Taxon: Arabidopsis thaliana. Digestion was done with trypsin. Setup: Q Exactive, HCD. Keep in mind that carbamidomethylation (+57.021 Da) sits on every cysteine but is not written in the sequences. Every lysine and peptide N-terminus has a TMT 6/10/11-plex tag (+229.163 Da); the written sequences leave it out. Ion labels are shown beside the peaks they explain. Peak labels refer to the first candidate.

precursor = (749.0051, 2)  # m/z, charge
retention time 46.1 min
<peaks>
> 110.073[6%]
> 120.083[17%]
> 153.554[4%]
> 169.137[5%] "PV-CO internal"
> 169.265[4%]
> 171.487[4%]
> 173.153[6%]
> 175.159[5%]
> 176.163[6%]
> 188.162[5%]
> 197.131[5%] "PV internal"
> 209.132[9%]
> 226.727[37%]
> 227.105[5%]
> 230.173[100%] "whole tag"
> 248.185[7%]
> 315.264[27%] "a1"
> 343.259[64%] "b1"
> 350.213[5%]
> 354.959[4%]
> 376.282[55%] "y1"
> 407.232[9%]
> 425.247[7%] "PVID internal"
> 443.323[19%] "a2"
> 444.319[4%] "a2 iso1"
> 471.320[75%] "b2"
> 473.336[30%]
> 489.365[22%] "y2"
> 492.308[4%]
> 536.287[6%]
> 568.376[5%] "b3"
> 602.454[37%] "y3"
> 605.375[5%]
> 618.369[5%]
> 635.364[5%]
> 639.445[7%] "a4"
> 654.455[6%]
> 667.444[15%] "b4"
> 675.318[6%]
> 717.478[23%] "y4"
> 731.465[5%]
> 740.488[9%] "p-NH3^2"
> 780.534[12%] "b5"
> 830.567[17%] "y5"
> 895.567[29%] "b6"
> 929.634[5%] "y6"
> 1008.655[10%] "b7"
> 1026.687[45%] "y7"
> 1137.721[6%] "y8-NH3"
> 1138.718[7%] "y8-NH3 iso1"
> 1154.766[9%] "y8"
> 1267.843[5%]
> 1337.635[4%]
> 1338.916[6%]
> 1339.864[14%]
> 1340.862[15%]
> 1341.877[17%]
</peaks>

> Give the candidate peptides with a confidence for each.
1. LQPVIDLLK (0.99)

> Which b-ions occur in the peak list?
b1, b2, b3, b4, b5, b6 and b7.

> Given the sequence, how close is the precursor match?
Expected m/z 748.9944; deviation +14.2 ppm.

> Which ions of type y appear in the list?
y1, y2, y3, y4, y5, y6, y7 and y8.